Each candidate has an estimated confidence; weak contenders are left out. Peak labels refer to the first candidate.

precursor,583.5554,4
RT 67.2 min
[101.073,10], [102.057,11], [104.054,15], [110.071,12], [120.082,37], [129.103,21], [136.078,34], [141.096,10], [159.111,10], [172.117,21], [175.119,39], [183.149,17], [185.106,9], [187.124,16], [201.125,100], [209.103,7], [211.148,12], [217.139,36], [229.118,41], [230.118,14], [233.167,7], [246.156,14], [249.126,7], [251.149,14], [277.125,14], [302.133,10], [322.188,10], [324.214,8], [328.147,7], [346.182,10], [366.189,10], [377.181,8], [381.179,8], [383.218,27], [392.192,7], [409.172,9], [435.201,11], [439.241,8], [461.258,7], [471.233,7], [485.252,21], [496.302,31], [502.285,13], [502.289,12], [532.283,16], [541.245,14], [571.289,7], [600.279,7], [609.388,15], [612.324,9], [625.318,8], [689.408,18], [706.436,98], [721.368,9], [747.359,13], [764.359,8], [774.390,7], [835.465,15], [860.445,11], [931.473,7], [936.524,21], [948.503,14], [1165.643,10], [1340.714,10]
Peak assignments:
175.119 y1
246.156 y2
383.218 y3
496.302 y4
609.388 y5
706.436 y6
835.465 y7
936.524 y8
1340.714 y12
229.118 b2
366.189 y3-NH3
689.408 y6-NH3
201.125 a2
209.103 internal HA
251.149 internal LH
322.188 internal LHA
409.172 internal SGYT
102.057 E immonium
110.071 H immonium
120.082 F immonium
136.078 Y immonium
Top candidate: DLIFEGTKSPSGYTEPILHAR
Est. probability: 0.99
PTMs: none
Monoisotopic mass: 2330.1907 Da
Mass error: +0.8 ppm
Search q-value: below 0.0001
Protein: Malate synthase G (glcB, P42450)
Position in protein: 711-731
Protein's organism: Corynebacterium glutamicum
Precursor neutral mass: 2330.192 Da

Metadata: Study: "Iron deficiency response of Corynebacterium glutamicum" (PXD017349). Species: Corynebacterium glutamicum ATCC 13032. Enzymatic digestion was performed using trypsin. Instrument for these spectra: TripleTOF 6600.